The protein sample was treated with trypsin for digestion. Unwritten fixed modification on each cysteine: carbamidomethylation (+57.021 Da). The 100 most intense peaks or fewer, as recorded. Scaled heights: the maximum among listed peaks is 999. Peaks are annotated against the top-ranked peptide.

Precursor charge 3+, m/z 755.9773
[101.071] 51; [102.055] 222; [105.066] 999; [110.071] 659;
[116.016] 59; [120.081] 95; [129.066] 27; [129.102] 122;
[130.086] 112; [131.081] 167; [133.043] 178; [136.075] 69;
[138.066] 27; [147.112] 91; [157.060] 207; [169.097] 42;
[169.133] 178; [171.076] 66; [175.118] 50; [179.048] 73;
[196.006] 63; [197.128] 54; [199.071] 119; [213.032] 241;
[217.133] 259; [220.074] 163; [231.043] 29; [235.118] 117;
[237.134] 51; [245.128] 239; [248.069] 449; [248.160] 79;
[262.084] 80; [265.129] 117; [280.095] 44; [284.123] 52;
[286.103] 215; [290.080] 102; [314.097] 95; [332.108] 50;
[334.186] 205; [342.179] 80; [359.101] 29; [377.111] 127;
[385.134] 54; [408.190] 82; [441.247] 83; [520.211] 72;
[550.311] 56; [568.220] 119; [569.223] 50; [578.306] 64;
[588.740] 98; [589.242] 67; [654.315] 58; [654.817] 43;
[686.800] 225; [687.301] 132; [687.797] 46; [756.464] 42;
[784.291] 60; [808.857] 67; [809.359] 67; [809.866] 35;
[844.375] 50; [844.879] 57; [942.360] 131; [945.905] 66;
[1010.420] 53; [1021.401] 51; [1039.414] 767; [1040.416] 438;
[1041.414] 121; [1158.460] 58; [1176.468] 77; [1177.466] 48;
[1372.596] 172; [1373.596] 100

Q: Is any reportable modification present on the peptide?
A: No, none.

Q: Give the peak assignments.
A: 102.055: E immonium, 110.071: H immonium, 120.081: F immonium, 129.102: y1-H2O, 130.086: y1-NH3, 133.043: C(cam) immonium, 147.112: y1, 169.097: int(AP), 169.133: int(PV-CO), 197.128: int(PV), 217.133: int(PF-CO), 220.074: a2, 235.118: int(HP), 237.134: int(VH), 245.128: int(PF), 248.069: b2, 248.160: y2, 262.084: int(CT), 284.123: int(DAP), 290.080: int(CE), 314.097: int(ESD-H2O), 332.108: int(ESD), 334.186: int(PVH), 342.179: int(PFP), 359.101: b3-H2O, 377.111: b3, 408.190: y3, 441.247: int(PFPV), 520.211: y9++, 568.220: y4, 569.223: y4 isotope, 578.306: int(PFPVH), 588.740: y10++, 589.242: y10++ isotope, 686.800: y12++, 687.301: y12++ isotope, 687.797: y12++ 2nd isotope, 784.291: y6, 808.857: y14++, 809.359: y14++ isotope, 809.866: y14++ 2nd isotope, 844.375: y15++, 844.879: y15++ isotope, 942.360: y8, 1021.401: y9-H2O, 1039.414: y9, 1040.416: y9 isotope, 1041.414: y9 2nd isotope, 1158.460: y10-H2O, 1176.468: y10, 1177.466: y10 isotope, 1372.596: y12, 1373.596: y12 isotope

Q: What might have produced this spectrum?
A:
1. SCESDAPFPVHPGTSECCTK	firm, 99%

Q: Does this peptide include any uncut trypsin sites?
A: None were missed.

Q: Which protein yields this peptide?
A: Vitamin D-binding protein (Gc, P04276), residues 95 to 114.

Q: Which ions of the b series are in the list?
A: b2 and b3.

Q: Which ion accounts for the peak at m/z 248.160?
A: m/z 248.160 is due to y2, that is, the last 2 residues (TK), charge 1+.